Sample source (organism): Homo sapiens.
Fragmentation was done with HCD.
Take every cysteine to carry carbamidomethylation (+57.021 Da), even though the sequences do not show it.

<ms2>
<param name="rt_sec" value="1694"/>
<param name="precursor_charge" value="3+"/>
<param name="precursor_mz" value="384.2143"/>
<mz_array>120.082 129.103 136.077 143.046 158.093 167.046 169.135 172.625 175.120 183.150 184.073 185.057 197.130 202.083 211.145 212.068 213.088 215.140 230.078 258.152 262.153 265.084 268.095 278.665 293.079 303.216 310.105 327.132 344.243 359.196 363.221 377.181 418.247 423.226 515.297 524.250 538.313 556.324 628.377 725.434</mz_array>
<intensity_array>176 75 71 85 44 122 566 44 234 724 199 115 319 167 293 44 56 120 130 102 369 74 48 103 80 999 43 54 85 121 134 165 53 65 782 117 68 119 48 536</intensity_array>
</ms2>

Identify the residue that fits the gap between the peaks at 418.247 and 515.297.
The gap comes to 97.050. The residue that fits is proline (P), residue mass 97.053.

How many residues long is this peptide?
10 amino acid residues.

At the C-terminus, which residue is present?
Arginine (R).

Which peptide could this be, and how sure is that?
NDPVPIPDKR (high, 99%)

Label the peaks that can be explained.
[(303.216, "y2"), (515.297, "y4"), (183.150, "PI-CO internal"), (169.135, "PV-CO internal"), (725.434, "y6"), (197.130, "PV internal"), (211.145, "PI internal"), (175.120, "y1"), (202.083, "a2"), (363.221, "y6^2"), (230.078, "b2"), (258.152, "y4^2"), (423.226, "PIPD internal"), (213.088, "DP internal"), (327.132, "b3"), (418.247, "y3"), (628.377, "y5"), (212.068, "b2-H2O"), (158.093, "y1-NH3"), (310.105, "b3-NH3")]

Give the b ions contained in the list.
b2 and b3.

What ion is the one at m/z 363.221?
The ion y6^2 accounts for m/z 363.221: the last 6 residues (PIPDKR), charge 2+.